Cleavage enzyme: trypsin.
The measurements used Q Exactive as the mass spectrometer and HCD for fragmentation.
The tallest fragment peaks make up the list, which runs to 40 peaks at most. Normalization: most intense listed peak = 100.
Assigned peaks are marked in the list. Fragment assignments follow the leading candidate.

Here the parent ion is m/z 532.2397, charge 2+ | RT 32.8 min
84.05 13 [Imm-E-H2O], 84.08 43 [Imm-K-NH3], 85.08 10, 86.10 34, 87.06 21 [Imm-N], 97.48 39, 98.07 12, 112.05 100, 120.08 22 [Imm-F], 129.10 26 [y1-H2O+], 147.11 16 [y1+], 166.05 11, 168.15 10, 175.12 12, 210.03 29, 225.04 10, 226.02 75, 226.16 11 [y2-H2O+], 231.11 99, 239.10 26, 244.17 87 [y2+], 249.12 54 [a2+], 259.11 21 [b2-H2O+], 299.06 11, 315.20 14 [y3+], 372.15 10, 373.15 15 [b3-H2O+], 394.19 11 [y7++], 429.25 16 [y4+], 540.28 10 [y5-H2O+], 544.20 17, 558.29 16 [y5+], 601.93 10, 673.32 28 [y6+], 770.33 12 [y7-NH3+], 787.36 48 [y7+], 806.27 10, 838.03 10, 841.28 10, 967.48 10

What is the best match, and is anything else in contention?
EFNDENAPK - almost certain, 99%

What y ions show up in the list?
y1, y2, y3, y4, y5, y6 and y7.

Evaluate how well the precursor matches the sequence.
The calculated value is m/z 532.2382, and the resulting error is +2.9 ppm.

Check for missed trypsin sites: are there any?
No.

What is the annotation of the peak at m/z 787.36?
The identity of the m/z 787.36 peak is y7+: the last 7 residues (NDENAPK), charge 1+.